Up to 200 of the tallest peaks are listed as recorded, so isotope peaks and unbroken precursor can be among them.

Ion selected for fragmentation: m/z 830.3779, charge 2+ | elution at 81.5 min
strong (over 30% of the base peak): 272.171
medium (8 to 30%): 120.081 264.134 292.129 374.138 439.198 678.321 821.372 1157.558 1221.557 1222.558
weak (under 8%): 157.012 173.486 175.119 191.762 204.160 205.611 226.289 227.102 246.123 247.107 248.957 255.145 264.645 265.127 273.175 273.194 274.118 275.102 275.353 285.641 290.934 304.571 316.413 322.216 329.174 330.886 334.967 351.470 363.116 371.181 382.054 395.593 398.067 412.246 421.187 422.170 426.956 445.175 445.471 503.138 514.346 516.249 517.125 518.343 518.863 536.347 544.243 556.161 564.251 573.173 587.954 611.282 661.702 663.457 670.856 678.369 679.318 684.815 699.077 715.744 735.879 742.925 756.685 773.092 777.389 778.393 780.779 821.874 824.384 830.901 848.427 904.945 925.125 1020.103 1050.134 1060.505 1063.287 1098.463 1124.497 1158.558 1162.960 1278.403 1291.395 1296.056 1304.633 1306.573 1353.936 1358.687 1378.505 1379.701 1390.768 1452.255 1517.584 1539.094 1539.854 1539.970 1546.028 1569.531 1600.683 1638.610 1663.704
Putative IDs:
1. QYFPEM[Oxidation]AVGFSDPR - 99%
Mods: oxidation on M6
Elemental formula: C75H106N18O23S
Theoretical neutral mass: 1658.7399 Da
Mass error: +0.8 ppm
From protein: spermidine synthase (CHLRE_12g558450v5, A8JGX0)
Position in protein: 134-147
Measured neutral mass: 1658.741 Da
Ion assignments: 175.119 [y1 +R], 272.171 [y2 +P], 678.321 [y6], 777.389 [y7 +V], 848.427 [y8 +A], 1124.497 [y10 +EM[Oxidation]], 1221.557 [y11 +P], 611.282 [y11++], 684.815 [y12++ +F], 292.129 [b2 +QY], 439.198 [b3 +F], 255.145 [y2-NH3], 1060.505 [y10-CH4SO], 1157.558 [y11-CH4SO], 1304.633 [y12-CH4SO], 274.118 [b2-H2O], 275.102 [b2-NH3], 421.187 [b3-H2O], 422.170 [b3-NH3], 264.134 [a2], 821.372 [parent-H2O++], 227.102 [int(PE)], 374.138 [int(PEM[Oxidation])], 445.175 [int(PEM[Oxidation]A)], 544.243 [int(PEM[Oxidation]AV)], 120.081 [imm(F)], 273.175 [y2 13C], 679.318 [y6 13C], 778.393 [y7 13C], 821.874 [parent-H2O++ 13C], 1158.558 [y11-CH4SO 13C], 1222.558 [y11 13C]

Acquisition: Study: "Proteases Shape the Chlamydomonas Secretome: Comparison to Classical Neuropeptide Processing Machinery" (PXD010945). This sample is of Chlamydomonas reinhardtii origin. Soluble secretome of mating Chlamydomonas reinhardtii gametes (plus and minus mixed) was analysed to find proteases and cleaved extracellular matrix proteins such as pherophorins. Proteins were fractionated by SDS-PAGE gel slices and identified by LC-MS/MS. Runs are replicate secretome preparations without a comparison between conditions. Experimental condition: material: soluble secretome of mating gametes; extract: SDS-PAGE gel slice, tryptic digest. The digestion used trypsin. The measurements were made on Orbitrap Fusion.